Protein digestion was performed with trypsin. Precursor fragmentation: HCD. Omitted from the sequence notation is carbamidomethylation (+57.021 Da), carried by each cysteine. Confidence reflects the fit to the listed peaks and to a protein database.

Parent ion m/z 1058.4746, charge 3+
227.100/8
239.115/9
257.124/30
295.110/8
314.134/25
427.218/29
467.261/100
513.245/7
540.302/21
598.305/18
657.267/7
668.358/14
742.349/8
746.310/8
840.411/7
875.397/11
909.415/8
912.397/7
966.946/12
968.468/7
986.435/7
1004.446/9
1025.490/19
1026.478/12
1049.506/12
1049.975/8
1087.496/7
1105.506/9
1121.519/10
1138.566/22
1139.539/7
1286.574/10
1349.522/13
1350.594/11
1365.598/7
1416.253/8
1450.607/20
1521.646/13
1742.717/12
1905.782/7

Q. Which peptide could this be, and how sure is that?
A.
* SPELIGAGDQGIM(ox)FGYATDETENYMPLTH [confident, 99%]

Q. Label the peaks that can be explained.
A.
| m/z | ion |
|---|---|
| 227.100 | int. PE |
| 239.115 | y2-H2O |
| 257.124 | y2 |
| 295.110 | int. M(ox)F |
| 314.134 | b3 |
| 427.218 | b4 |
| 467.261 | y4 |
| 540.302 | b5 |
| 598.305 | y5 |
| 668.358 | b7 |
| 840.411 | b9 |
| 875.397 | y7 |
| 968.468 | b10 |
| 986.435 | y8-H2O |
| 1004.446 | y8 |
| 1025.490 | b11 |
| 1087.496 | y9-H2O |
| 1105.506 | y9 |
| 1138.566 | b12 |
| 1365.598 | y25-NH3++ |
| 1450.607 | y12 |
| 1521.646 | y13 |

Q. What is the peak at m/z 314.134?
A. m/z 314.134 = b3; the first 3 residues (SPE), charge 1+.